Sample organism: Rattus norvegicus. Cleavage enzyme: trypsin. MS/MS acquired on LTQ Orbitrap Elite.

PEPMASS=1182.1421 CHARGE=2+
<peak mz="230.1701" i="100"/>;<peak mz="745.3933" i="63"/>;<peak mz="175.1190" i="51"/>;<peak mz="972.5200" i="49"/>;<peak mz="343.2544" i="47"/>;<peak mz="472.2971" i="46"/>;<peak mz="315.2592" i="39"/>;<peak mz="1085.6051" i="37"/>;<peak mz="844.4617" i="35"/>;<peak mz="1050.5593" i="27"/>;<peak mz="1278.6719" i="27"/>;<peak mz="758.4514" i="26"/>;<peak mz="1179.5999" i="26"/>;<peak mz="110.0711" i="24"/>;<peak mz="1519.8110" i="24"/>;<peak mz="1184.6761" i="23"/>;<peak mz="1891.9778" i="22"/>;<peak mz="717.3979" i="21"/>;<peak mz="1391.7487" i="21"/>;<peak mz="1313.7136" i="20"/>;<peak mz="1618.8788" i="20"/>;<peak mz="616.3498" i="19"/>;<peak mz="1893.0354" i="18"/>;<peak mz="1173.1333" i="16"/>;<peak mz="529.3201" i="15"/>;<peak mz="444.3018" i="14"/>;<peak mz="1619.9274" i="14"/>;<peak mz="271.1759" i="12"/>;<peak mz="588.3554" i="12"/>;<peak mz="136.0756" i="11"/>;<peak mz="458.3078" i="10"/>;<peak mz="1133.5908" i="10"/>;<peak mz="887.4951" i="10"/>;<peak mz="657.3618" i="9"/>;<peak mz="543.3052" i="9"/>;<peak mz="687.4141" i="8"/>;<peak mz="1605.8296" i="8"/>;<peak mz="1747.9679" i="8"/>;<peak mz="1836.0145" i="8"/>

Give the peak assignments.
175.1190: y(1)
458.3078: y(4)
687.4141: y(7)
758.4514: y(8)
887.4951: y(9)
1050.5593: y(10)
1179.5999: y(11)
1278.6719: y(12)
1391.7487: y(13)
1519.8110: y(14)
1618.8788: y(15)
1891.9778: y(18)
343.2544: b(1)
472.2971: b(2)
529.3201: b(3)
616.3498: b(4)
745.3933: b(5)
844.4617: b(6)
972.5200: b(7)
1085.6051: b(8)
1184.6761: b(9)
1313.7136: b(10)
1605.8296: b(12)
271.1759: y(2)-17
315.2592: a(1)
444.3018: a(2)
588.3554: a(4)
717.3979: a(5)
1173.1333: prec-18^2
136.0756: imm Y
230.1701: tag ion

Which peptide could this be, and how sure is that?
(tmt)-LEGSEVQLVEYEASAAGLIR
Conf.: near certain, 99%

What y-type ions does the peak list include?
y1, y4, y7, y8, y9, y10, y11, y12, y13, y14, y15 and y18.

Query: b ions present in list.
b1, b2, b3, b4, b5, b6, b7, b8, b9, b10 and b12.